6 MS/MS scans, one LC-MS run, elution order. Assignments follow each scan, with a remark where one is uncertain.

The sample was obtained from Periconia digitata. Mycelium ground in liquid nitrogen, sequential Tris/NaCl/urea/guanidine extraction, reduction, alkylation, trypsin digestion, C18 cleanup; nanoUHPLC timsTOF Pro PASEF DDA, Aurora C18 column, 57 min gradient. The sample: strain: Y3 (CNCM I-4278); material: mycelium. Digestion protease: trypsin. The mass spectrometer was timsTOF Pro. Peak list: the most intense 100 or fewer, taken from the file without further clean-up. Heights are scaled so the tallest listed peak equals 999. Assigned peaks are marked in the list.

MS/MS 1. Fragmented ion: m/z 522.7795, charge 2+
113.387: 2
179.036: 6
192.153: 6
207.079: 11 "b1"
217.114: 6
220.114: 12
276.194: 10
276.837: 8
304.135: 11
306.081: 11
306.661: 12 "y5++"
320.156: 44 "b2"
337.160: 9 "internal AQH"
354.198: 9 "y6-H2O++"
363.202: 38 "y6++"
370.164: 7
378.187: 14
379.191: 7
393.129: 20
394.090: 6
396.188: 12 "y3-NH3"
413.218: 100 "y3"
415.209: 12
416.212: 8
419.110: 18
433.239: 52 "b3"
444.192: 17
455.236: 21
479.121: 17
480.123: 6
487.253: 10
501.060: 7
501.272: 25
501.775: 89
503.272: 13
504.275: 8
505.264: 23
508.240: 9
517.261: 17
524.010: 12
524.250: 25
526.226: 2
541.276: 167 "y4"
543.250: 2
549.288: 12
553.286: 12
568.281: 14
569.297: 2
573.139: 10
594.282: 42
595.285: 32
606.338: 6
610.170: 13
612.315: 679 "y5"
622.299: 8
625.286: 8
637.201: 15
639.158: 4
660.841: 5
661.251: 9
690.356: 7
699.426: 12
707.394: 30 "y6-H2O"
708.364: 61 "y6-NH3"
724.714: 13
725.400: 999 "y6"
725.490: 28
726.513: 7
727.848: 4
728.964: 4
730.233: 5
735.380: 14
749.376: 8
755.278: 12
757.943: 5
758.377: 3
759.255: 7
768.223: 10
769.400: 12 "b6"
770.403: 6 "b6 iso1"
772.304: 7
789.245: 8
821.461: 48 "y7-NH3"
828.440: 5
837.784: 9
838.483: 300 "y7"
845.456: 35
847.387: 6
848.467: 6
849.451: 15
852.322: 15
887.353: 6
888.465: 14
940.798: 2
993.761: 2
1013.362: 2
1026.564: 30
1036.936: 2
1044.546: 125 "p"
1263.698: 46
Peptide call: [Carbamyl]-YILAQHTR
Confidence: 80%

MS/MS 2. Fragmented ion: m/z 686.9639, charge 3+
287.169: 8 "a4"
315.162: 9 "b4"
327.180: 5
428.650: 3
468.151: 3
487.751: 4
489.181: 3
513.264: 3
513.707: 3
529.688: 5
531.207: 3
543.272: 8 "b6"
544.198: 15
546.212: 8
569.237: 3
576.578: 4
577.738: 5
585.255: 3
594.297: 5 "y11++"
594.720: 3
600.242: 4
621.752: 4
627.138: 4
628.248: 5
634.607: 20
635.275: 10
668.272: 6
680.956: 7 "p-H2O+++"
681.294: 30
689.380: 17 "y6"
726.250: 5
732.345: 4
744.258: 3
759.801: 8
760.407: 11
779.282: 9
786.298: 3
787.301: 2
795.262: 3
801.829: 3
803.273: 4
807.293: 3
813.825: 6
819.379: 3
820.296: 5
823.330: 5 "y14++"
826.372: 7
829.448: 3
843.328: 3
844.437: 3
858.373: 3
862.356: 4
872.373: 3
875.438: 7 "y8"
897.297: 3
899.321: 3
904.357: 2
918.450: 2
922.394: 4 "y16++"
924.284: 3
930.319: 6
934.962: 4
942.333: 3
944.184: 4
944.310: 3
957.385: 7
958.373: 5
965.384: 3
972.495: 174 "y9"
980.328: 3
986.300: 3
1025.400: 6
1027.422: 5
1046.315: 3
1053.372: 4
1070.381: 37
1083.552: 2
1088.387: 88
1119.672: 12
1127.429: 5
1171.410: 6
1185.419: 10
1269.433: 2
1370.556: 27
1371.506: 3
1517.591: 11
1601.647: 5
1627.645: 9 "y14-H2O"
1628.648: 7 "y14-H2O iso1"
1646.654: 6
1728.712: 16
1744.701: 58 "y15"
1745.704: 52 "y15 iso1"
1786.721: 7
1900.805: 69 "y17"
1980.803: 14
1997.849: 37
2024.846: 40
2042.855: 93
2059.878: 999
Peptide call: GTGVVEFESQPDAETAIQK, carrying an iron(III) ion in place of three protons (+52.911 Da) at an undetermined site
Confidence: 40%

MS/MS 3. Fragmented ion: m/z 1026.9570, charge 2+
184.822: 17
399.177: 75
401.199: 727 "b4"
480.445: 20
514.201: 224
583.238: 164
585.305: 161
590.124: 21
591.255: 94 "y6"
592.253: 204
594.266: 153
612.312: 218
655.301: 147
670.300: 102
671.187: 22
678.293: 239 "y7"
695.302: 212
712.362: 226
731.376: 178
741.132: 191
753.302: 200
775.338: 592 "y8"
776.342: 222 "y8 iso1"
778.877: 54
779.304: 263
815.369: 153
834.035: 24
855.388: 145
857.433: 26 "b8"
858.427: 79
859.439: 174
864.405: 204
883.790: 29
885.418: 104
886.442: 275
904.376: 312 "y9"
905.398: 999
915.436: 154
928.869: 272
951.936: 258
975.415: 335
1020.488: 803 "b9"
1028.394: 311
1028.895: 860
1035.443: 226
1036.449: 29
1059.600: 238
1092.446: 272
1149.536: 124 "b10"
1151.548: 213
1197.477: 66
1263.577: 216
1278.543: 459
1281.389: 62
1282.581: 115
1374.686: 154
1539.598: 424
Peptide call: TVEAISQQYEEPSPSVDSS
Confidence: 90%
Intensity explained: 24%

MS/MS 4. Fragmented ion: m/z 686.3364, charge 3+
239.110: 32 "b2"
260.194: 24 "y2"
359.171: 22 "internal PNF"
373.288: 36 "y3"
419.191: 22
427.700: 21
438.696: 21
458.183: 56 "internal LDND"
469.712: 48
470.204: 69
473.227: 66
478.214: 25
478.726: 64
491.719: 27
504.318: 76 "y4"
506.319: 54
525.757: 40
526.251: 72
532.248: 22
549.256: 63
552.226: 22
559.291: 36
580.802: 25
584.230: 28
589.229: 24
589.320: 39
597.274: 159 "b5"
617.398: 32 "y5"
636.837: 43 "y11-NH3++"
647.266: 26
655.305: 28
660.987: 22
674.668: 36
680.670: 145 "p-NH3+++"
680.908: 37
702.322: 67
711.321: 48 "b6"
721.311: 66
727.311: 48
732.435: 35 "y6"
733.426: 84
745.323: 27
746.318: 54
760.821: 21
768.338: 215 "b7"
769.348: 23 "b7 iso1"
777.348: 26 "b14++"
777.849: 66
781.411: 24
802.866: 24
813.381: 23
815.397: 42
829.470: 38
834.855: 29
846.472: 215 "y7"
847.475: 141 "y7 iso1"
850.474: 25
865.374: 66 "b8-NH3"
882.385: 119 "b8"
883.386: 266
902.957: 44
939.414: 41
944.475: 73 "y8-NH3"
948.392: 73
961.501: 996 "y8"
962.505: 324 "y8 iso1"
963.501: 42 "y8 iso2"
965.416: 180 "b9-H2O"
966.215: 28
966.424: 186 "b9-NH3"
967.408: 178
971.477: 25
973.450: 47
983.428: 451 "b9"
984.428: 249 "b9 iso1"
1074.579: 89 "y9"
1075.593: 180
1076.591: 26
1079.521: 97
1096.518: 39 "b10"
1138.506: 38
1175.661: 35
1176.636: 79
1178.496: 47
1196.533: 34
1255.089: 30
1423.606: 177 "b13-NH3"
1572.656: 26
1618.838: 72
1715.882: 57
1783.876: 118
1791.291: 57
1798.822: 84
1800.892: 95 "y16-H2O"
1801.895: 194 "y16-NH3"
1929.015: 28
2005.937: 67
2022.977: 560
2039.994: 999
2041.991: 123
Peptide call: THPNFNGNTLDNDIMLIK
Confidence: 99%
Intensity explained: 48%

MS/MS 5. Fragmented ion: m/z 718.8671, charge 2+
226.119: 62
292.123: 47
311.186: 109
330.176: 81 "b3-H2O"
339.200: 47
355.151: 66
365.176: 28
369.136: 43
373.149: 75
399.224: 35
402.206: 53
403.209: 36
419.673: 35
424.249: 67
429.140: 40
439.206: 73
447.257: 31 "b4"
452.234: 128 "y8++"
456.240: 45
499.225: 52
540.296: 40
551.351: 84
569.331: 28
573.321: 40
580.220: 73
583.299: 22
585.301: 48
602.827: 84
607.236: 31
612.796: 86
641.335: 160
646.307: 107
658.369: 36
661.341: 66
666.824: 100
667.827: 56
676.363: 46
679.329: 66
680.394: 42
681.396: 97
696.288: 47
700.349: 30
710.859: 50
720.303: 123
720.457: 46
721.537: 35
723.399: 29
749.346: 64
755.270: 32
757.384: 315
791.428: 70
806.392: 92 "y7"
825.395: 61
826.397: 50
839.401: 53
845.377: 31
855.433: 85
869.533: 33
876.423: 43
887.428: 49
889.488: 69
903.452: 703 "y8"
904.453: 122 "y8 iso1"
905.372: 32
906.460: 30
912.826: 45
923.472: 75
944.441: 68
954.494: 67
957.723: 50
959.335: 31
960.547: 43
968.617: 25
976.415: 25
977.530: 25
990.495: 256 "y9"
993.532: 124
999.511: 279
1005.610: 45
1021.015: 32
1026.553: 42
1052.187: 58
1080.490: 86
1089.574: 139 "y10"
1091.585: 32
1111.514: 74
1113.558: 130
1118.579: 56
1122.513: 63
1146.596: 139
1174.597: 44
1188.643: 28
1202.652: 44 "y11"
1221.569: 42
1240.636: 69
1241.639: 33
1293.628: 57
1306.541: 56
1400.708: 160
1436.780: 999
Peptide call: FSIVSPPSFDNVK
Confidence: 65%

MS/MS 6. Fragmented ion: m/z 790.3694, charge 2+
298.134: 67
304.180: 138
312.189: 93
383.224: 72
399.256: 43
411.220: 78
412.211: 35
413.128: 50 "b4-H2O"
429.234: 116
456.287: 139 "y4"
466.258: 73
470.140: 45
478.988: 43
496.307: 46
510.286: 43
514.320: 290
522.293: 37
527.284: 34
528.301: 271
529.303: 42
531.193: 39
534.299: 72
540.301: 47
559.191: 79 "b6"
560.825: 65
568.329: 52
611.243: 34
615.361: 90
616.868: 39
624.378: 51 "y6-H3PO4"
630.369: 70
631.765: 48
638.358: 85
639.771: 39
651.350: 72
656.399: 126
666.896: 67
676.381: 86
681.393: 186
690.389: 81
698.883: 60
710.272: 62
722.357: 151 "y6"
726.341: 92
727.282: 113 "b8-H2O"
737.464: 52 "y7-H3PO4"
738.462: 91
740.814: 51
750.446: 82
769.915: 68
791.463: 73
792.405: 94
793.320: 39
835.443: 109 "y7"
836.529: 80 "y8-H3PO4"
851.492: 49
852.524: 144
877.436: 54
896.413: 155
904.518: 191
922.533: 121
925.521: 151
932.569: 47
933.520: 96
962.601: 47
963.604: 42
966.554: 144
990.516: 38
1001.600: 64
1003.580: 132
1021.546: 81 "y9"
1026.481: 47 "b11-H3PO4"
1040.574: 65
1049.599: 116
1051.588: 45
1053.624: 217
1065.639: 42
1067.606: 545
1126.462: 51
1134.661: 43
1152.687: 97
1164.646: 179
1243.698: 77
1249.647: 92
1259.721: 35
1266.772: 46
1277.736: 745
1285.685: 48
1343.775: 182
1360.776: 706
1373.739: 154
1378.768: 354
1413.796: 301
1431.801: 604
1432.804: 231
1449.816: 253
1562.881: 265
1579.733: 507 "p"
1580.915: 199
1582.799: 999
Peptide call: EADDGASVIS[Phospho]VPLAR
Confidence: 80%